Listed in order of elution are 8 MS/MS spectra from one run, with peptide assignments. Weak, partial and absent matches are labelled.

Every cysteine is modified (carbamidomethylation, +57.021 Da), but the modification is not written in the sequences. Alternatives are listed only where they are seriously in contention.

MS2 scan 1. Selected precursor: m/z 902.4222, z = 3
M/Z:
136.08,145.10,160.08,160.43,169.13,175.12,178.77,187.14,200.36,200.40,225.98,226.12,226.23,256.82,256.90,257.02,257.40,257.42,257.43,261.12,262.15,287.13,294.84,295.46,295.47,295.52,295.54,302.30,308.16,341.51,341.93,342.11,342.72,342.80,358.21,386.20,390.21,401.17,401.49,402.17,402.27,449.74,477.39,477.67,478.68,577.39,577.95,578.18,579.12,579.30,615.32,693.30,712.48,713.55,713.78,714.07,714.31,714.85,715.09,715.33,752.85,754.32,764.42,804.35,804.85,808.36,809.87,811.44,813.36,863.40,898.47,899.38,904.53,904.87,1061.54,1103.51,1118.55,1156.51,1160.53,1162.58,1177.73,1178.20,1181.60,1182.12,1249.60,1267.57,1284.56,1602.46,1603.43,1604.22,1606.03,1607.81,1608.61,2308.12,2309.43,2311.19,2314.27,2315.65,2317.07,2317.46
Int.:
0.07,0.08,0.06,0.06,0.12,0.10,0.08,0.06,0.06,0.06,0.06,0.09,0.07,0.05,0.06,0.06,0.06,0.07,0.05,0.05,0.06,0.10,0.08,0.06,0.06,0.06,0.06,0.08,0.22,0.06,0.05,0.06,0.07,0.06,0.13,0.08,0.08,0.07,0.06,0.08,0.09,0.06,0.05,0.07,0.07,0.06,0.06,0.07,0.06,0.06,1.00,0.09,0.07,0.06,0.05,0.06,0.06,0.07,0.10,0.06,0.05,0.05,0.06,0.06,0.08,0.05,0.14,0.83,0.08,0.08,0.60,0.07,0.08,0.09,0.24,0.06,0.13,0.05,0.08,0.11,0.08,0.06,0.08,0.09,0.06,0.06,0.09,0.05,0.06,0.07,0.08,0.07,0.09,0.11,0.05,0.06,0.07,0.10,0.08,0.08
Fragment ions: 175.12 [y1 +R], 262.15 [y2 +S], 390.21 [y3 +Q], 615.32 [y5 +PQ], 308.16 [y5++], 811.44 [y7 +PV], 898.47 [y8 +S], 449.74 [y8++], 1061.54 [y9 +Y], 1162.58 [y10 +T], 287.13 [b4], 386.20 [b5 +V], 808.36 [b10], 1156.51 [b14], 1284.56 [b16 +GA], 813.36 [b21-H2O++], 145.10 [a2], 358.21 [a5], 226.12 [internal-PQ], 136.08 [immonium Y]
Best candidate: ATGGVNGGGHSGGFGAGGGSTYSPVPQQSR via the M+1 peak, highly likely, 90%
Mods: none | Protein: Coatomer subunit delta (A0A0F7SJT5) | Species: Phaffia rhodozyma

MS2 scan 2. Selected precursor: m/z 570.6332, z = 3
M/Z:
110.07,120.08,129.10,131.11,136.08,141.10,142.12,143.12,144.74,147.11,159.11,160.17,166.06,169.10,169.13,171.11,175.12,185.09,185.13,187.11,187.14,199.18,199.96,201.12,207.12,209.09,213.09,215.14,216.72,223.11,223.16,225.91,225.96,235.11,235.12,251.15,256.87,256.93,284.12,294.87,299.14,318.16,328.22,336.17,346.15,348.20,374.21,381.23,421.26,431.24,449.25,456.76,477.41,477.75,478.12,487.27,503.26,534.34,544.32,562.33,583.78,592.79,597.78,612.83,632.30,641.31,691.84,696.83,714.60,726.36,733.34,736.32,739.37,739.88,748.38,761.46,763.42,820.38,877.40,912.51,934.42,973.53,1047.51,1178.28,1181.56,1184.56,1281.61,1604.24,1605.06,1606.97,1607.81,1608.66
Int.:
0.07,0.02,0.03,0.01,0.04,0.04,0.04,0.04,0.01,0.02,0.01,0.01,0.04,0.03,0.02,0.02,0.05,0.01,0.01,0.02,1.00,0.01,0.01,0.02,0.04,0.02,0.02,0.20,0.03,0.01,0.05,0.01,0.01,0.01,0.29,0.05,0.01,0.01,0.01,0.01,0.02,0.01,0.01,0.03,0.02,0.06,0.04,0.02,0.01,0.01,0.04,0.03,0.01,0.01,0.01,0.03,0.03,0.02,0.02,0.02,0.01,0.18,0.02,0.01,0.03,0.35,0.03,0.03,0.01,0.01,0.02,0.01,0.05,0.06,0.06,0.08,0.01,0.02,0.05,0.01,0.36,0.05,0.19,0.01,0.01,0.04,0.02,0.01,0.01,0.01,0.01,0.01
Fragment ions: 175.12 [y1 +R], 374.21 [y3 +AQ], 503.26 [y4 +E], 632.30 [y5 +E], 733.34 [y6 +T], 820.38 [y7 +S], 877.40 [y8 +G], 934.42 [y9 +G], 1047.51 [y10 +I], 1184.56 [y11 +H], 592.79 [y11++], 1281.61 [y12 +P], 641.31 [y12++], 691.84 [y13++ +T], 748.38 [y14++ +L], 215.14 [b2 +TI], 328.22 [b3 +L], 583.78 [y11-H2O++], 739.37 [y14-H2O++], 187.14 [a2], 143.12 [internal-IG-CO], 171.11 [internal-IG], 207.12 [internal-PH-CO], 223.16 [internal-HI-CO], 235.12 [internal-PH], 251.15 [internal-HI], 318.16 [internal-TPH-H2O], 336.17 [internal-TPH], 348.20 [internal-PHI], 449.25 [internal-LTPH], 110.07 [immonium H], 739.88 [y14-H2O++ isotope]
Best candidate: TILTPHIGGSTEEAQR, almost certain, 99%
Mods: none | Precursor mass error: +2.0 ppm | Protein: phosphoglycerate dehydrogenase (A0A0F7SJS4) | Species: Phaffia rhodozyma

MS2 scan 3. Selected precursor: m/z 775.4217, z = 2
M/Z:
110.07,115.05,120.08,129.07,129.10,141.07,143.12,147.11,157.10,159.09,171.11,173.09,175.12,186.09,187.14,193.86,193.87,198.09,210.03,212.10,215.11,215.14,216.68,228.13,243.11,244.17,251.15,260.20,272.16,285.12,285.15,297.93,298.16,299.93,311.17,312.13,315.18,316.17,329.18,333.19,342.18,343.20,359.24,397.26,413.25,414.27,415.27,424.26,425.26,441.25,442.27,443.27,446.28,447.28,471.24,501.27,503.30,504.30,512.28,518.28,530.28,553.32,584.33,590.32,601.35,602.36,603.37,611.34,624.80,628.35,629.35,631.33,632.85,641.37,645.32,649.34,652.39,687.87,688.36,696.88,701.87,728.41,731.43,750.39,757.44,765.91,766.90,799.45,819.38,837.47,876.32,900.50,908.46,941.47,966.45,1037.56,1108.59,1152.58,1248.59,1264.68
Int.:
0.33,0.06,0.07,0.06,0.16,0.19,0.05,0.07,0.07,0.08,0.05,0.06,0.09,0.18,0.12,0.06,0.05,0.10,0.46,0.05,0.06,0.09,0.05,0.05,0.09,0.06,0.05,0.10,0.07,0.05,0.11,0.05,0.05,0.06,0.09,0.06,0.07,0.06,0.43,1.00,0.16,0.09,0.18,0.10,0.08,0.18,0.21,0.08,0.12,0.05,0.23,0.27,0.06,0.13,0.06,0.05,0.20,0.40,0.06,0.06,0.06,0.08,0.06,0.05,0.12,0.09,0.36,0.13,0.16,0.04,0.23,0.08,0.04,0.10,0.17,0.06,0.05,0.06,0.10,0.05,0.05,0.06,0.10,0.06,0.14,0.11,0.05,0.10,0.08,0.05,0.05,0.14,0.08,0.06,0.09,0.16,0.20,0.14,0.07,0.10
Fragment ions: 147.11 [y1 +K], 260.20 [y2 +L], 397.26 [y3 +H], 641.37 [y5 +PF], 728.41 [y6 +S], 799.45 [y7 +A], 900.50 [y8 +T], 1037.56 [y9 +H], 1108.59 [y10 +A], 1264.68 [y12 +GV], 632.85 [y12++], 696.88 [y13++ +Q], 157.10 [b2 +GV], 285.15 [b3 +Q], 342.18 [b4 +G], 441.25 [b5 +V], 512.28 [b6 +A], 649.34 [b7 +H], 750.39 [b8 +T], 908.46 [b10 +AS], 1152.58 [b12 +PF], 645.32 [b13++ +H], 701.87 [b14++ +L], 687.87 [y13-H2O++], 688.36 [y13-NH3++], 631.33 [b7-H2O], 316.17 [b7-H2O++], 129.10 [a2], 413.25 [a5], 765.91 [parent-H2O++], 228.13 [internal-GVA], 110.07 [immonium H], 120.08 [immonium F]
Best candidate: GVQGVAHTASPFHLK via the M+1 peak, almost certain, 99%
Mods: none | Protein: D-lactaldehyde dehydrogenase (A0A0F7SJ12) | Species: Phaffia rhodozyma

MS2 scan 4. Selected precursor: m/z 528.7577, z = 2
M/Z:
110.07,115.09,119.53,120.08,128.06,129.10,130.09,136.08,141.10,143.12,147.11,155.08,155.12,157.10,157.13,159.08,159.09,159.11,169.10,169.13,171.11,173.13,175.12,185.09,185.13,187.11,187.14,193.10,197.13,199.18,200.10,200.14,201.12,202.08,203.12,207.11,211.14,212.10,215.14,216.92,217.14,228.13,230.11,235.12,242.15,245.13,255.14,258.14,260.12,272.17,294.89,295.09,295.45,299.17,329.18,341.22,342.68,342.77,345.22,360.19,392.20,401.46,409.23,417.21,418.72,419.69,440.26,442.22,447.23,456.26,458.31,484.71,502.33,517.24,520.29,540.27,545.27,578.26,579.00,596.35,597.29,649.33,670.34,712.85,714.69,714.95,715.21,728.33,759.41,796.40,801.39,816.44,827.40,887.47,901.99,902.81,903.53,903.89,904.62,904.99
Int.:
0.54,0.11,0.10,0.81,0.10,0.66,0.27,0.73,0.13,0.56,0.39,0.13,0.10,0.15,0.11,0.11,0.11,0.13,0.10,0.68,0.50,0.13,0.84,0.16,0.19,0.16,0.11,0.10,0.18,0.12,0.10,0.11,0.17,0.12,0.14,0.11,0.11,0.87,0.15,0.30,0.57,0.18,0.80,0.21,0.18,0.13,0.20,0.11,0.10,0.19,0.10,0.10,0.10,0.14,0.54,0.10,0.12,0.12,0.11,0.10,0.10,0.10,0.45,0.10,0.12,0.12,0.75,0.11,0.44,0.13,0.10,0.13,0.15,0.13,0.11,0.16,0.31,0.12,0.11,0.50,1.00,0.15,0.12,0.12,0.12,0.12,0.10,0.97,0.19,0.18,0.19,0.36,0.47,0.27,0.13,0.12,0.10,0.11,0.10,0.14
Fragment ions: 175.12 [y1 +R], 409.23 [y3 +PH], 540.27 [y4 +M], 597.29 [y5 +G], 728.33 [y6 +M], 827.40 [y7 +V], 230.11 [b2 +[+43.0058]-SV], 329.18 [b3 +V], 517.24 [b5 +MG], 392.20 [y3-NH3], 212.10 [b2-H2O], 110.07 [immonium H]
Best candidate: [+43.0058]-SVVMGMPHR, highly likely, 90%
Mods: carbamylation on the N-terminus | Precursor mass error: +0.4 ppm | Protein: 2-oxoglutarate dehydrogenase, mitochondrial (A0A0F7SJU1) | Species: Phaffia rhodozyma

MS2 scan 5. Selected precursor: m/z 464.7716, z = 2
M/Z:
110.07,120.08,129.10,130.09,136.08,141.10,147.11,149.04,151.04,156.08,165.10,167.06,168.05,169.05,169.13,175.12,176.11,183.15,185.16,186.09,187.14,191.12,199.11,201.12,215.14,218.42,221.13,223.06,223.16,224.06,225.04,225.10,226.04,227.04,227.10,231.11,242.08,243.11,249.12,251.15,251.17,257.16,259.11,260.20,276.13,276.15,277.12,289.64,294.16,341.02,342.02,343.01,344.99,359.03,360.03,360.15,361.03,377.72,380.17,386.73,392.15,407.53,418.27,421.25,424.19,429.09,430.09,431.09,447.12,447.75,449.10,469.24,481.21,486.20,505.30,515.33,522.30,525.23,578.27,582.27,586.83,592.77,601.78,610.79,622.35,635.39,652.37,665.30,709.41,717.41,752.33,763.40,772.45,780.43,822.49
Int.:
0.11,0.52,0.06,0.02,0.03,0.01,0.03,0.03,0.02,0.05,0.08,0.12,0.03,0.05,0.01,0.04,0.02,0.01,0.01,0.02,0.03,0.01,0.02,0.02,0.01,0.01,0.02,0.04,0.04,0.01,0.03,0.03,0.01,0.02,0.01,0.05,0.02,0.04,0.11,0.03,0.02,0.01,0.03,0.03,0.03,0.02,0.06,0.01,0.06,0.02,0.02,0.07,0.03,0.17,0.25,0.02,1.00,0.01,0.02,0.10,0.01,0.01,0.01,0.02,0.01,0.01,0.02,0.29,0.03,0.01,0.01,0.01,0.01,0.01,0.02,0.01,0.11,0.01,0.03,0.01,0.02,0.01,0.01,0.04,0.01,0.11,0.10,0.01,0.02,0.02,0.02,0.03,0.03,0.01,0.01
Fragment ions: 175.12 [y1 +R], 421.25 [y3 +FV], 522.30 [y4 +T], 635.39 [y5 +I], 772.45 [y6 +H], 386.73 [y6++], 294.16 [b3 +GVH], 257.16 [y2-NH3], 276.15 [b3-H2O], 129.10 [a2], 110.07 [immonium H], 120.08 [immonium F]
Best candidate: GVHITFVR, more likely than not, 70%; something else, less likely, 30%

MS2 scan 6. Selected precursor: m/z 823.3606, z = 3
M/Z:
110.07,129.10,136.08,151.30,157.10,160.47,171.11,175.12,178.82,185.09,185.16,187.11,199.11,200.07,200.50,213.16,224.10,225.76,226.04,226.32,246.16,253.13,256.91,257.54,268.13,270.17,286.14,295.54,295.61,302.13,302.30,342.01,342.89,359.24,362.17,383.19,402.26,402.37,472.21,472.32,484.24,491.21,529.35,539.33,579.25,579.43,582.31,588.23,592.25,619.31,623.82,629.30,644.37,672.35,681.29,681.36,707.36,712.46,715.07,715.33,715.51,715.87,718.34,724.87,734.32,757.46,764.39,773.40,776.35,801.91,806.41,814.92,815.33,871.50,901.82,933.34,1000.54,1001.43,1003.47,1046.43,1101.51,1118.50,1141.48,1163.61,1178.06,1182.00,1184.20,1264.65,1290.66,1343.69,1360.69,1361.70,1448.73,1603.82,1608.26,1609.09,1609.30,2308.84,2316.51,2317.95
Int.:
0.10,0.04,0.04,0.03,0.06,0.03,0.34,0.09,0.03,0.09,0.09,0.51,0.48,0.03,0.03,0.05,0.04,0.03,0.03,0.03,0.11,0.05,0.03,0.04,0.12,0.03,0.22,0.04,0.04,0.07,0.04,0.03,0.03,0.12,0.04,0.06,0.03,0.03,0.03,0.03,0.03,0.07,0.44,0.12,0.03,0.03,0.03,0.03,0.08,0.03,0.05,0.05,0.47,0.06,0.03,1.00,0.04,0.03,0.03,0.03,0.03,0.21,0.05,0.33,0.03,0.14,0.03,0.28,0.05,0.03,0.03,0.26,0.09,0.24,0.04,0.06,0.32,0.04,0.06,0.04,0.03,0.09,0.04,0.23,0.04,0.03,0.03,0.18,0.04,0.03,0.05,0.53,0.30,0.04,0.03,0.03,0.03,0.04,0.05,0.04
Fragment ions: 187.11 [y2 +PA], 302.13 [y3 +D], 1001.43 [y8], 199.11 [b2 +TP], 286.14 [b3 +S], 933.34 [b8], 1046.43 [b9 +I], 592.25 [b10++ +H], 734.32 [b13++ +VGQ], 1141.48 [b19++], 268.13 [b3-H2O], 171.11 [a2], 472.21 [internal-DK[+114.0429]N], 815.33 [internal-PMDK[+114.0429]ND], 110.07 [immonium H]
Best candidate: TPSCWGEDIHVGQPMDK[+114.0429]NDPA, highly likely, 90%
Mods: a diglycine remnant of ubiquitin on K17 | Precursor mass error: +2.7 ppm | Protein: Abc transporter (A0A0F7SPL0) | Species: Phaffia rhodozyma

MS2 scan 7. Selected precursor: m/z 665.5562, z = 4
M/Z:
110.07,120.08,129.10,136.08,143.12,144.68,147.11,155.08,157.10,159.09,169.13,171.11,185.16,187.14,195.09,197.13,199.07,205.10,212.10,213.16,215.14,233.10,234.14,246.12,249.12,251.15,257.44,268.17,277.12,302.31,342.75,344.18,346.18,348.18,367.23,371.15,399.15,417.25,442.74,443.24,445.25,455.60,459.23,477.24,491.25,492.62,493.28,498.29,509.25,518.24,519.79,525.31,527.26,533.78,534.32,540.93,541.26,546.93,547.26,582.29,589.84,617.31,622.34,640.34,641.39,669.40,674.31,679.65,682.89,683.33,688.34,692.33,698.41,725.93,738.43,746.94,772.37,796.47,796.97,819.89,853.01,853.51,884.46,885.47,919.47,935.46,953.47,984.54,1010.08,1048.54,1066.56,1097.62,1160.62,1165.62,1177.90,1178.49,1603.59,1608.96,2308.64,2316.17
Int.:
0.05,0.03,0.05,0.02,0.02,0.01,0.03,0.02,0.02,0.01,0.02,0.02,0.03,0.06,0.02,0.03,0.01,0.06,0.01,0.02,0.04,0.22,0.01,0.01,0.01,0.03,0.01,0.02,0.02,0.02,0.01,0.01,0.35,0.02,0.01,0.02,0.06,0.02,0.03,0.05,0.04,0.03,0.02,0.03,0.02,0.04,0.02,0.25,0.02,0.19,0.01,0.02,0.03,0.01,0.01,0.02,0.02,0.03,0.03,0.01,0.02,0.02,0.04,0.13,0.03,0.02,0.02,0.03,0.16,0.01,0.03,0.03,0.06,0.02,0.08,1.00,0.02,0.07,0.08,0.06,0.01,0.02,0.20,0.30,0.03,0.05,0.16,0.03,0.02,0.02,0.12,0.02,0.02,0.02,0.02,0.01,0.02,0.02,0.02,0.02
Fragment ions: 147.11 [y1 +K], 525.31 [y5], 738.43 [y7 +NV], 582.29 [y11++], 692.33 [y13++ +GY], 819.89 [y16++ +PGT], 546.93 [y16+++], 679.65 [y20+++], 215.14 [b2 +TL], 344.18 [b3 +E], 491.25 [b4 +F], 129.10 [y1-H2O], 197.13 [b2-H2O], 187.14 [a2], 110.07 [immonium H], 120.08 [immonium F], 136.08 [immonium Y], 547.26 [y16+++ isotope]
Best candidate: TLEFMPN[+0.9840]GEPGTGYGACHNVLAGHK via the M+1 peak, highly likely, 90%
Mods: deamidation on N7

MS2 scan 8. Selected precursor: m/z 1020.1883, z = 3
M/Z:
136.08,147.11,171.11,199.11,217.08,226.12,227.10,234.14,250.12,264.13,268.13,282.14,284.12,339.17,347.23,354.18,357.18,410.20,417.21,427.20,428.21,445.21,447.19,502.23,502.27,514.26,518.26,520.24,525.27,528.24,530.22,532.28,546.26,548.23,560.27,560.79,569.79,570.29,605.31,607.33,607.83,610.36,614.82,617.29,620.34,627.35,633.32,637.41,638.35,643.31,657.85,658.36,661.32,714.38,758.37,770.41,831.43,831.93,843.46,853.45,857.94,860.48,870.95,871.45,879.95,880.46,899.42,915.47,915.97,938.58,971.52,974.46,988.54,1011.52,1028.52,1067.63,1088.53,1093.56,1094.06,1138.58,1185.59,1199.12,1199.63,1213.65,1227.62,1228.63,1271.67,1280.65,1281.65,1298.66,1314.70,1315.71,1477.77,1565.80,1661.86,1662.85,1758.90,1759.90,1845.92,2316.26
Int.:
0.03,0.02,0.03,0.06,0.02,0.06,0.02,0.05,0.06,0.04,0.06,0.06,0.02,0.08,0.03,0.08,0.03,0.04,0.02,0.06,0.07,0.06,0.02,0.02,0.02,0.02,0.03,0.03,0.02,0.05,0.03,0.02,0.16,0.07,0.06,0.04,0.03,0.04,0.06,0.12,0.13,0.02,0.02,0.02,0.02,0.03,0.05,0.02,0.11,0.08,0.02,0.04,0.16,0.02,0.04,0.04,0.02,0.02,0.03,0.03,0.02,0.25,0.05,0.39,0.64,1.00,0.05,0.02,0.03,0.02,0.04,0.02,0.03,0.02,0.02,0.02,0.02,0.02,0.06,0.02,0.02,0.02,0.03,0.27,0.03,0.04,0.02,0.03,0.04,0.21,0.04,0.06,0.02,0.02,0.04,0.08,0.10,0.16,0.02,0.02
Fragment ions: 147.11 [y1 +K], 234.14 [y2 +S], 347.23 [y3 +L], 860.48 [y7], 988.54 [y8 +Q], 1213.65 [y10 +PQ], 607.33 [y10++], 1314.70 [y11 +T], 657.85 [y11++], 1477.77 [y12 +Y], 1661.86 [y14 +PS], 831.43 [y14++], 1758.90 [y15 +P], 879.95 [y15++], 915.47 [y16++ +A], 1093.56 [y20++], 199.11 [b2 +TP], 548.23 [b5 +EGY], 661.32 [b6 +L], 758.37 [b7 +P], 871.45 [b8 +I], 1227.62 [b12], 1298.66 [b13 +A], 843.46 [y7-NH3], 971.52 [y8-NH3], 870.95 [y15-H2O++], 530.22 [b5-H2O], 643.31 [b6-H2O], 853.45 [b8-H2O], 1138.58 [b11-H2O], 1280.65 [b13-H2O], 171.11 [a2], 520.24 [a5], 633.32 [a6], 1199.63 [a12], 226.12 [internal-PQ], 227.10 [internal-PE], 264.13 [internal-PPS-H2O], 282.14 [internal-PPS], 284.12 [internal-PEG], 354.18 [internal-PQQ], 357.18 [internal-PTSA], 428.21 [internal-PTSAA], 445.21 [internal-PPSY], 447.19 [internal-PEGY], 514.26 [internal-PSSK[+114.0429]], 525.27 [internal-PTSAAP], 546.26 [internal-PPSYT], 560.27 [internal-PEGYL], 627.35 [internal-PSSK[+114.0429]L], 136.08 [immonium Y], 607.83 [y10++ isotope], 658.36 [y11++ isotope], 831.93 [y14++ isotope], 880.46 [y15++ isotope], 915.97 [y16++ isotope], 1094.06 [y20++ isotope], 1228.63 [b12 isotope], 1281.65 [b13-H2O isotope], 1315.71 [y11 isotope], 1662.85 [y14 isotope], 1759.90 [y15 isotope]
Best candidate: TPEGYLPIPTSAAPPSYTPQQPSSK[+114.0429]LSK via the M+2 peak, highly likely, 90%
Mods: a diglycine remnant of ubiquitin on K25 | Protein: Uncharacterized protein (A0A0F7SF07) | Species: Phaffia rhodozyma

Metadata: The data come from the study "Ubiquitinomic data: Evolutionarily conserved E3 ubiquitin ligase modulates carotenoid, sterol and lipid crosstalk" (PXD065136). The sample material stems from Phaffia rhodozyma. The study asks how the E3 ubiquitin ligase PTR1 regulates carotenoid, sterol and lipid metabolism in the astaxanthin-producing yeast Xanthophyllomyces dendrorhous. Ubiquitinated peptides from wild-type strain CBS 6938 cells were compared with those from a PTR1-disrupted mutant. Digestion enzyme: trypsin. The instrument was Q Exactive HF-X, and the fragmentation method was HCD.